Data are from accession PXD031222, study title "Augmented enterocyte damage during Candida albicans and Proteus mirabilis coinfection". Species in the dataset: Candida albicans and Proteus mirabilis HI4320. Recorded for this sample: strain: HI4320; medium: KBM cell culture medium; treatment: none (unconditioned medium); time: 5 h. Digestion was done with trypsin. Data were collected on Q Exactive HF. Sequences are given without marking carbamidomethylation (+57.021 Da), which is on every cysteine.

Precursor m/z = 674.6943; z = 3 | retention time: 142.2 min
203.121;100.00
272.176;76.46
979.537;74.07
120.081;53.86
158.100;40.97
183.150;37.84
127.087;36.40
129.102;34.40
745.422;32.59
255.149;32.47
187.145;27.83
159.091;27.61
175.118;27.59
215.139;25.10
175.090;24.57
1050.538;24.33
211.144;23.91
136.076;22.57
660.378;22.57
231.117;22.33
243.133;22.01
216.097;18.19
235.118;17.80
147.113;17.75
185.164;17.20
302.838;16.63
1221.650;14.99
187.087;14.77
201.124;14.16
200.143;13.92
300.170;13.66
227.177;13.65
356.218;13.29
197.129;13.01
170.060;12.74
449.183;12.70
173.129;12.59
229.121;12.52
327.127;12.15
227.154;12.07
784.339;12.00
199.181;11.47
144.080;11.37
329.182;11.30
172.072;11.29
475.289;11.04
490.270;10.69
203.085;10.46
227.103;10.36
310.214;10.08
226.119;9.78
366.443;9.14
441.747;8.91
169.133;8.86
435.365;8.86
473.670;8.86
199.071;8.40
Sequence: MVENTLLEIPHGLIEASR 90%
Elemental formula: C88H148N24O28S | Share of listed intensity explained: 26% | Bond coverage: 6 of 17 | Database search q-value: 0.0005 | From protein: D-methionine transport system permease protein MetI (metI, B4F245) | Position in protein: 107-124 | Protein's organism: Proteus mirabilis
Peak assignments: 175.12 y1 | 203.12 a2 | 231.12 b2 | 329.18 int. NTL | 356.22 int. LLE | 441.75 y8++ | 490.27 y9++ | 745.42 y7 | 979.54 y9 | 1221.65 y11